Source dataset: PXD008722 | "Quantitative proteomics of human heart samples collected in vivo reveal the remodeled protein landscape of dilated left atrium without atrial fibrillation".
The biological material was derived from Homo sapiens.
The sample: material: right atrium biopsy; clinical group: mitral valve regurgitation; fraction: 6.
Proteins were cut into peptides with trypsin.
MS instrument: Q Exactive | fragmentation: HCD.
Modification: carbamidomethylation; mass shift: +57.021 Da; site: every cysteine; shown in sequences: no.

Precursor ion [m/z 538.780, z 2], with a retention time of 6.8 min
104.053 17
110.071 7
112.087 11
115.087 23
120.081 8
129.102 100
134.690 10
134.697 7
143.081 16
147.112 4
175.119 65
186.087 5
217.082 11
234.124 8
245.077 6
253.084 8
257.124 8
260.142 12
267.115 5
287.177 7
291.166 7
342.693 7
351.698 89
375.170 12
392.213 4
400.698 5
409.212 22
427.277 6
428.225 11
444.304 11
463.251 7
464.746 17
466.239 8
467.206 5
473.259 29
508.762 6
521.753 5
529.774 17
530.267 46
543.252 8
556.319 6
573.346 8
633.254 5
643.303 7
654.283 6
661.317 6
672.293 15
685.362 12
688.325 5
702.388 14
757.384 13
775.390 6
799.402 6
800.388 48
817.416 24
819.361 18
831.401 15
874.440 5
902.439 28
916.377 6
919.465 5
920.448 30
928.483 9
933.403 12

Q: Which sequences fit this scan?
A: MKDEELRR 0.99

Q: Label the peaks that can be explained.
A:
m/z 104.05: immonium M
m/z 112.09: immonium R-NH3
m/z 175.12: y1
m/z 217.08: internal DE-CO
m/z 245.08: internal DE
m/z 260.14: b2
m/z 287.18: y4 2+
m/z 342.69: y5-H2O 2+
m/z 351.70: y5 2+
m/z 375.17: b3
m/z 400.70: y6-NH3 2+
m/z 409.21: y6 2+
m/z 427.28: y3-NH3
m/z 444.30: y3
m/z 464.75: y7-NH3 2+
m/z 473.26: y7 2+
m/z 529.77: precursor-H2O 2+
m/z 530.27: precursor-NH3 2+
m/z 556.32: y4-NH3
m/z 573.35: y4
m/z 633.25: b5
m/z 685.36: y5-NH3
m/z 702.39: y5
m/z 799.40: y6-H2O
m/z 800.39: y6-NH3
m/z 817.42: y6
m/z 874.44: a7
m/z 902.44: b7
m/z 928.48: y7-NH3

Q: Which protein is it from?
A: Septin-5 (SEPTIN5, Q99719), residues 347 to 354.

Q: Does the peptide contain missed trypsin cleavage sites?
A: Yes: after K2 and R7 (2 in all).

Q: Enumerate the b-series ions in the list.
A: b2, b3, b5 and b7.